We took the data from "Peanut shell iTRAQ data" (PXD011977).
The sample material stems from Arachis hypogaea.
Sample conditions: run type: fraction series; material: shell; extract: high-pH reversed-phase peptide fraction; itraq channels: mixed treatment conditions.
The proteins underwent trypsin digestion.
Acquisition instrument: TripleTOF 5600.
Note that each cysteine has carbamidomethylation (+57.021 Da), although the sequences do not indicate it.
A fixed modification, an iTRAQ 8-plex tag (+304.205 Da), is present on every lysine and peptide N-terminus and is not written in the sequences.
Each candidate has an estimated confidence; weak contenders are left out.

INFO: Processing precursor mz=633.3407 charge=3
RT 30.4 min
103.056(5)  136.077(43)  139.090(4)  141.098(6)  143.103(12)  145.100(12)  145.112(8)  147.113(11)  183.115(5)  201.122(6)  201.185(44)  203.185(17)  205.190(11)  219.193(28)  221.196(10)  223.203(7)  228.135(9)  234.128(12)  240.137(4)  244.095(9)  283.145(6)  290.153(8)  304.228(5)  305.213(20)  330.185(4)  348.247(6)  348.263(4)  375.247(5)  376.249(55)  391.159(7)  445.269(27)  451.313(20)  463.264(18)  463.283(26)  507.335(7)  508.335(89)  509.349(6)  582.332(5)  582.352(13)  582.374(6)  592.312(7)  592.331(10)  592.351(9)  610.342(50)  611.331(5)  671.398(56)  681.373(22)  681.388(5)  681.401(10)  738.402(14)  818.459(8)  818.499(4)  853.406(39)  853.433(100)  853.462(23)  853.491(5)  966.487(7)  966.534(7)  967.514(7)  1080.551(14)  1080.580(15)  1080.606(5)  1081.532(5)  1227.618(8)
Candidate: ASFAGDLNFYGK
Match confidence: high
Elemental formula: C74[13C]14H132N20[15N]2O24 | Calculated monoisotopic mass: 1897.0195 Da | Precursor mass error: -10.1 ppm | Matched intensity: 56% | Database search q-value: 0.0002 | Neutral mass: 1897.000 Da | Order not shown by the fragments: none
Marked peaks: immonium Y 136.08, intact tag 305.21, a_1 348.25, b_1 376.25, int. FAGD 391.16, b_2-H2O 445.27, y_1 451.31, b_2 463.28, y_2 508.34, a_3 582.35, b_3-H2O 592.33, b_3 610.34, y_3 671.40, b_4 681.39, b_5 738.40, y_4 818.46, b_6 853.43, b_7 966.53, b_8 1080.55, b_9 1227.62